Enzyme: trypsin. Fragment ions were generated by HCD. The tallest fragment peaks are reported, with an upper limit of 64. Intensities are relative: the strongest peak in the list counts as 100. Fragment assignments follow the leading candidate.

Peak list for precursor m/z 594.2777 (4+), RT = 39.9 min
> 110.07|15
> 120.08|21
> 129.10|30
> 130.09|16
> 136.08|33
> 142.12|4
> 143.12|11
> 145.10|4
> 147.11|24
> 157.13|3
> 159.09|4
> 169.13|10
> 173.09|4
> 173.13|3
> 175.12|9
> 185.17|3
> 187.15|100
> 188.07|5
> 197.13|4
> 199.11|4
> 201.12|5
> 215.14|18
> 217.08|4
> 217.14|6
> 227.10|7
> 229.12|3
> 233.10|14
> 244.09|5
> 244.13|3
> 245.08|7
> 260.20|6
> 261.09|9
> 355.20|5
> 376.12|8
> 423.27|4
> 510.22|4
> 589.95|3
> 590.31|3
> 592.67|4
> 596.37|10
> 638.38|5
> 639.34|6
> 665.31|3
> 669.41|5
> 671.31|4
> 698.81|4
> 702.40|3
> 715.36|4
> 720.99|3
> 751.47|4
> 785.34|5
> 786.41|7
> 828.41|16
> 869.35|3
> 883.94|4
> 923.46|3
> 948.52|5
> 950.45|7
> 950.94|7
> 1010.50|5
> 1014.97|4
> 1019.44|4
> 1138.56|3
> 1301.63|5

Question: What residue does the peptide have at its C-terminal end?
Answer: Lysine, symbol K.

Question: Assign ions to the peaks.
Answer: 147.11 = y1 | 260.20 = y2 | 423.27 = y3 | 639.34 = y5 | 786.41 = y6 | 923.46 = y7 | 1010.50 = y8 | 1138.56 = y9 | 1301.63 = y10 | 715.36 = y11(2+) | 828.41 = y13(2+) | 950.45 = y15(2+) | 1014.97 = y16(2+) | 215.14 = b2 | 129.10 = y1-H2O | 130.09 = y1-NH3 | 883.94 = y14-H2O(2+) | 197.13 = b2-H2O | 187.15 = a2 | 199.11 = internal-EP-CO | 217.08 = internal-SE | 227.10 = internal-EP | 233.10 = internal-ME-CO | 245.08 = internal-ED | 261.09 = internal-ME | 355.20 = internal-PEK | 376.12 = internal-MED | 110.07 = Imm-H | 120.08 = Imm-F | 136.08 = Imm-Y

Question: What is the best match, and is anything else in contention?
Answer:
#1 TLMEDEPEKYQSHFSEYIK	high

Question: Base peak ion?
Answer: m/z: 187.15 | Ion: a2 | Description: the first 2 residues (TL), charge 1+, minus CO

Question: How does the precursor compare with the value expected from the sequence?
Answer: m/z (calc) = 594.2781; error = -0.8 ppm.

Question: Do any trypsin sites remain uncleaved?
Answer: Uncut after K9; total 1.